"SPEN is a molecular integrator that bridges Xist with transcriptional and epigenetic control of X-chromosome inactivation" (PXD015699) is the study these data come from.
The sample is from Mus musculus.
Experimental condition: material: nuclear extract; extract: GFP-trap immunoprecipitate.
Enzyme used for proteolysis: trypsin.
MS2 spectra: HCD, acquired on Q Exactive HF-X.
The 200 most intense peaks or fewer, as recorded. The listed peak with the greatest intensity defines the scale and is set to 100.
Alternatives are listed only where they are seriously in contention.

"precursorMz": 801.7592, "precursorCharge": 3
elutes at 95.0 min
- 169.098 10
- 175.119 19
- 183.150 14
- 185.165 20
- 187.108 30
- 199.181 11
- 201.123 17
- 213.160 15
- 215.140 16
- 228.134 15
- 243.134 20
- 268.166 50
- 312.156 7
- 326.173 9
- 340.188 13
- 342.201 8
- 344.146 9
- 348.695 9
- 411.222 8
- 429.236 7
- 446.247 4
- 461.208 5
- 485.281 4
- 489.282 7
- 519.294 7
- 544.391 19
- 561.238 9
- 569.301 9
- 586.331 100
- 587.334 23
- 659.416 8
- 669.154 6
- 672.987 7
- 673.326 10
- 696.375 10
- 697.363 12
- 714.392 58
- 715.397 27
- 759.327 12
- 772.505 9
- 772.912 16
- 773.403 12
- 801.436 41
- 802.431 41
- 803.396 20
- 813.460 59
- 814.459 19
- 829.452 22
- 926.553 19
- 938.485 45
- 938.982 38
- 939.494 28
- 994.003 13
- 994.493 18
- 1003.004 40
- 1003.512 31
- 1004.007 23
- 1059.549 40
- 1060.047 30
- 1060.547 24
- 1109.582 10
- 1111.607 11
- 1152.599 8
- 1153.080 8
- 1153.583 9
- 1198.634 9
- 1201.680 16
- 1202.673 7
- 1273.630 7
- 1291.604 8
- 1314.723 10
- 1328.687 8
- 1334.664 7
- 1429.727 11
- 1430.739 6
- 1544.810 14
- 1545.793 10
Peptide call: VSVLESMIDDLQWDIDKIRK (firm, 99%)
Explained intensity: 39%
Bond coverage: 12 of 19
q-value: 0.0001
Taxon: Mus musculus
Observed mass: 2402.256 Da
Stretches of unproven order: S6-M7, D9-L11, Q12-D14, I18-K20
Ions assigned: [(544.391, "y4"), (659.416, "y5"), (772.505, "y6"), (1201.680, "y9"), (1544.810, "y12"), (772.912, "y12 2+"), (829.452, "y13 2+"), (938.485, "y15 2+"), (1003.004, "y16 2+"), (1059.549, "y17 2+"), (1152.599, "y19 2+"), (187.108, "b2"), (994.493, "b17 2+"), (994.003, "y16-H2O 2+"), (169.098, "b2-H2O"), (268.166, "b3-H2O"), (342.201, "internal VLE"), (344.146, "internal IDD"), (429.236, "internal SVLE"), (461.208, "internal LESM"), (938.982, "y15 2+ M+1"), (1003.512, "y16 2+ M+1"), (1004.007, "y16 2+ M+2"), (1060.047, "y17 2+ M+1"), (1060.547, "y17 2+ M+2"), (1202.673, "y9 M+1")]